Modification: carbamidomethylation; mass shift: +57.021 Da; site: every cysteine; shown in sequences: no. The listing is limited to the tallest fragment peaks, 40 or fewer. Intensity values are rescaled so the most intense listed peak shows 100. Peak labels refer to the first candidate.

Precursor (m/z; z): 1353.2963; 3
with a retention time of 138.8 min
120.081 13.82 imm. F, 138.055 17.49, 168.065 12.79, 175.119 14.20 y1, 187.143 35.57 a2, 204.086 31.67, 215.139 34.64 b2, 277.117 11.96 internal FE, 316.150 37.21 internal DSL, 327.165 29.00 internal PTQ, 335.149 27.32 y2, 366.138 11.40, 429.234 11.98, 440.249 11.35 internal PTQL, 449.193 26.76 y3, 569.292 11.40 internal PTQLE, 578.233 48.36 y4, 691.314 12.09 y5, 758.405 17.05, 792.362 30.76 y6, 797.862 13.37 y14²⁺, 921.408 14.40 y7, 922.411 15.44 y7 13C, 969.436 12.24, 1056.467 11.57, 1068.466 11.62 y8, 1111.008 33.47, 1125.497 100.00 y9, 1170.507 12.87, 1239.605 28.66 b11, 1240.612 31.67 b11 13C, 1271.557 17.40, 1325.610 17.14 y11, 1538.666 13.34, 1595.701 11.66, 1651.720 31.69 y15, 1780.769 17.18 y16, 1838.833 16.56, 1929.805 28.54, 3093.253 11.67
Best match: TLFEDAGYLKTPEENEPTQLEGGPDSLGFETLENCR picked at isotope +1 (confidence 0.80); or TLFEDAGYLKTPEEN[+0.9840]EPTQLEGGPDSLGFETLENCR (confidence 0.05)
From protein: N-acetylglucosamine-1-phosphotransferase subunit gamma (GNPTG, Q9UJJ9); Position in protein: 211-246; Organism: Homo sapiens; Neutral mass: 4056.867 Da (M+1 peak)

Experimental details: The sample material stems from Homo sapiens. Conditions of this sample: method: strong cation exchange fractionation; extract: strong cation exchange peptide fraction; fraction: SCX fraction 5. The peptides result from digestion with trypsin. Acquired with HCD fragmentation.